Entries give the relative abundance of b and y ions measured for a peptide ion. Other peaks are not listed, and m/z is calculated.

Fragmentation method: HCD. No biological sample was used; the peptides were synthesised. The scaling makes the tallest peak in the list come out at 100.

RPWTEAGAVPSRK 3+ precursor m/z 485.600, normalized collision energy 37
147.113 (9.0) (y1)
244.153 (16.0) (y4++)
254.161 (7.0) (b2)
293.687 (3.0) (y5++)
303.214 (1.0) (y2)
371.188 (4.0) (b6++)
390.246 (9.0) (y3)
399.698 (5.0) (b7++)
440.240 (4.0) (b3)
487.299 (100.0) (y4)
541.288 (6.0) (b4)
586.367 (9.0) (y5)
657.404 (4.0) (y6)
670.331 (19.0) (b5)
714.426 (10.0) (y7)
741.368 (3.0) (b6)
785.463 (5.0) (y8)
798.389 (36.0) (b7)
869.426 (38.0) (b8)
968.495 (2.0) (b9)

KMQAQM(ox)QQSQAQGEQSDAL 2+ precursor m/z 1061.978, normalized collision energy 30
132.102 (4.0) (y1)
203.139 (28.0) (y2)
260.143 (18.0) (b2)
318.166 (5.0) (y3)
388.201 (49.0) (b3)
405.198 (17.0) (y4)
459.238 (46.0) (b4)
533.257 (72.0) (y5)
539.244 (11.0) (b9++)
587.297 (51.0) (b5)
603.274 (28.0) (b10++)
638.792 (39.0) (b11++)
662.299 (16.0) (y6)
702.822 (25.0) (b12++)
719.321 (36.0) (y7)
731.332 (35.0) (b13++)
734.332 (48.0) (b6)
795.854 (35.0) (b14++)
847.379 (48.0) (y8)
859.883 (18.0) (b15++)
862.391 (61.0) (b7)
903.399 (18.0) (b16++)
918.416 (46.0) (y9)
960.912 (13.0) (b17++)
990.450 (100.0) (b8)
996.431 (15.0) (b18++)
1046.475 (10.0) (y10)
1077.482 (45.0) (b9)
1133.507 (14.0) (y11)
1205.540 (75.0) (b10)
1261.566 (3.0) (y12)
1276.577 (66.0) (b11)
1404.636 (42.0) (b12)
1461.657 (7.0) (b13)

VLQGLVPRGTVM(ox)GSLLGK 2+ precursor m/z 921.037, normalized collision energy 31
147.113 (55.0) (y1)
204.134 (100.0) (y2)
213.160 (26.0) (b2)
317.218 (62.0) (y3)
341.218 (23.0) (b3)
398.240 (32.0) (b4)
430.302 (21.0) (y4)
511.324 (30.0) (b5)
517.334 (11.0) (y5)
574.356 (11.0) (y6)
610.392 (17.0) (b6)
616.345 (10.0) (y12++)
722.421 (10.0) (y14++)
762.932 (9.0) (b15++)
814.961 (24.0) (y16++)
871.503 (11.0) (y17++)
1120.684 (20.0) (b11)
1231.683 (43.0) (y12)
1330.751 (15.0) (y13)
1411.773 (12.0) (b14)
1500.857 (14.0) (y15)
1524.857 (21.0) (b15)
1637.941 (22.0) (b16)

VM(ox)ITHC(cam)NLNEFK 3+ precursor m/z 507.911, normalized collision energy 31
147.113 (43.0) (y1)
247.111 (38.0) (b2)
294.181 (84.0) (y2)
299.655 (4.0) (b5++)
360.195 (7.0) (b3)
379.670 (6.0) (b6++)
423.224 (11.0) (y3)
436.691 (11.0) (b7++)
461.243 (10.0) (b4)
462.716 (6.0) (y7++)
493.233 (5.0) (b8++)
531.245 (77.0) (y8++)
537.267 (36.0) (y4)
550.255 (5.0) (b9++)
581.769 (67.0) (y9++)
598.302 (7.0) (b5)
614.776 (5.0) (b10++)
638.311 (71.0) (y10++)
650.351 (25.0) (y5)
711.829 (100.0) (y11++)
758.332 (2.0) (b6)
764.394 (38.0) (y6)
872.375 (6.0) (b7)
924.424 (52.0) (y7)
985.459 (4.0) (b8)
1061.483 (20.0) (y8)
1099.502 (2.0) (b9)
1162.531 (16.0) (y9)
1228.545 (1.0) (b10)

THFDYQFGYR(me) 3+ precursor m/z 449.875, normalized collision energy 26
189.135 (17.0) (y1)
239.114 (24.0) (b2)
251.108 (1.0) (b4++)
278.648 (10.0) (y4++)
332.640 (1.0) (b5++)
352.198 (11.0) (y2)
386.182 (10.0) (b3)
396.669 (1.0) (b6++)
409.219 (94.0) (y3)
501.209 (56.0) (b4)
556.288 (100.0) (y4)
664.273 (37.0) (b5)
684.346 (3.0) (y5)
792.331 (21.0) (b6)

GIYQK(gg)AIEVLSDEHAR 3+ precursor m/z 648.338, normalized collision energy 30
171.113 (10.0) (b2)
175.119 (6.0) (y1)
192.111 (2.0) (y3++)
246.156 (5.0) (y2)
256.632 (2.0) (y4++)
314.146 (2.0) (y5++)
334.176 (5.0) (b3)
357.662 (16.0) (y6++)
383.215 (11.0) (y3)
388.208 (2.0) (b6++)
414.204 (16.0) (y7++)
444.751 (2.0) (b7++)
462.235 (2.0) (b4)
463.738 (8.0) (y8++)
509.272 (4.0) (b8++)
512.258 (18.0) (y4)
528.259 (6.0) (y9++)
558.806 (2.0) (b9++)
584.801 (4.0) (y10++)
620.320 (10.0) (y11++)
627.284 (24.0) (y5)
704.373 (6.0) (b5)
714.317 (100.0) (y6)
741.389 (29.0) (y12++)
775.410 (11.0) (b6)
805.418 (8.0) (y13++)
827.401 (60.0) (y7)
886.950 (22.0) (y14++)
888.494 (7.0) (b7)
926.469 (24.0) (y8)
1017.536 (15.0) (b8)
1055.512 (22.0) (y9)
1116.605 (10.0) (b9)
1168.596 (9.0) (y10)
1239.633 (7.0) (y11)

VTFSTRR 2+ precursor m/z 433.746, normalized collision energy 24
175.119 (98.0) (y1)
201.123 (71.0) (b2)
260.154 (10.0) (y4++)
333.688 (100.0) (y5++)
384.212 (80.0) (y6++)
432.268 (10.0) (y3)
519.300 (26.0) (y4)
666.368 (67.0) (y5)
692.373 (67.0) (b6)
767.416 (25.0) (y6)

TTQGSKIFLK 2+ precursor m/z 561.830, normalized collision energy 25
147.113 (39.0) (y1)
203.103 (48.0) (b2)
260.197 (18.0) (y2)
331.161 (2.0) (b3)
388.183 (6.0) (b4)
407.265 (19.0) (y3)
460.782 (100.0) (y8++)
488.777 (3.0) (b9++)
511.306 (67.0) (y9++)
520.349 (8.0) (y4)
603.310 (4.0) (b6)
648.444 (3.0) (y5)
716.394 (14.0) (b7)
735.476 (14.0) (y6)
792.498 (92.0) (y7)
863.462 (23.0) (b8)
920.556 (76.0) (y8)
976.546 (36.0) (b9)

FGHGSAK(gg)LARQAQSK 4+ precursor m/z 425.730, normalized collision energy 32
147.113 (13.0) (y1)
205.097 (5.0) (b2)
234.145 (24.0) (y2)
342.156 (15.0) (b3)
359.204 (5.0) (y6++)
362.203 (4.0) (y3)
394.722 (54.0) (y7++)
399.178 (6.0) (b4)
433.241 (4.0) (y4)
434.581 (2.0) (y11+++)
451.264 (100.0) (y8++)
486.210 (8.0) (b5)
499.274 (39.0) (y13+++)
518.282 (10.0) (y14+++)
557.247 (14.0) (b6)
561.299 (3.0) (y5)
572.333 (6.0) (y9++)
607.852 (4.0) (y10++)
634.336 (2.0) (b11++)
651.368 (27.0) (y11++)
679.879 (14.0) (y12++)
717.400 (3.0) (y6)
788.437 (5.0) (y7)
901.521 (4.0) (y8)

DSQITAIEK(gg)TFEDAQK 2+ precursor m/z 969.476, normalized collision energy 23
147.113 (23.0) (y1)
331.125 (52.0) (b3)
346.208 (25.0) (y3)
444.209 (34.0) (b4)
461.235 (51.0) (y4)
590.278 (31.0) (y5)
616.294 (40.0) (b6)
729.378 (65.0) (b7)
737.346 (56.0) (y6)
747.875 (38.0) (y12++)
838.394 (74.0) (y7)
858.420 (25.0) (b8)
911.963 (29.0) (y15++)
1080.532 (51.0) (y8)
1100.558 (43.0) (b9)
1209.575 (100.0) (y9)
1322.659 (67.0) (y10)
1393.696 (61.0) (y11)
1494.743 (78.0) (y12)

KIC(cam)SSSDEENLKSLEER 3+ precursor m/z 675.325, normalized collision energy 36
175.119 (25.0) (y1)
242.186 (9.0) (b2)
304.162 (37.0) (y2)
381.211 (8.0) (y6++)
402.217 (4.0) (b3)
433.204 (12.0) (y3)
437.753 (2.0) (y7++)
489.249 (2.0) (b4)
494.775 (4.0) (y8++)
546.288 (18.0) (y4)
559.296 (2.0) (y9++)
576.281 (2.0) (b5)
623.817 (6.0) (y10++)
633.320 (100.0) (y5)
663.313 (3.0) (b6)
681.331 (3.0) (y11++)
724.847 (4.0) (y12++)
761.415 (60.0) (y6)
768.363 (7.0) (y13++)
778.340 (13.0) (b7)
811.879 (12.0) (y14++)
874.499 (17.0) (y7)
891.894 (14.0) (y15++)
907.383 (9.0) (b8)
948.436 (2.0) (y16++)
988.542 (20.0) (y8)
1036.425 (10.0) (b9)
1117.585 (12.0) (y9)
1150.468 (9.0) (b10)
1246.627 (8.0) (y10)
1263.552 (2.0) (b11)
1361.654 (6.0) (y11)
1448.686 (5.0) (y12)
1535.718 (4.0) (y13)
1622.750 (4.0) (y14)

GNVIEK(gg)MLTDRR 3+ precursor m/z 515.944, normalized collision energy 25
166.114 (3.0) (y2++)
172.072 (25.0) (b2)
271.140 (13.0) (b3)
331.220 (3.0) (y2)
384.224 (1.0) (b4)
396.213 (2.0) (y6++)
517.282 (8.0) (y7++)
581.803 (49.0) (y8++)
638.346 (100.0) (y9++)
687.880 (43.0) (y10++)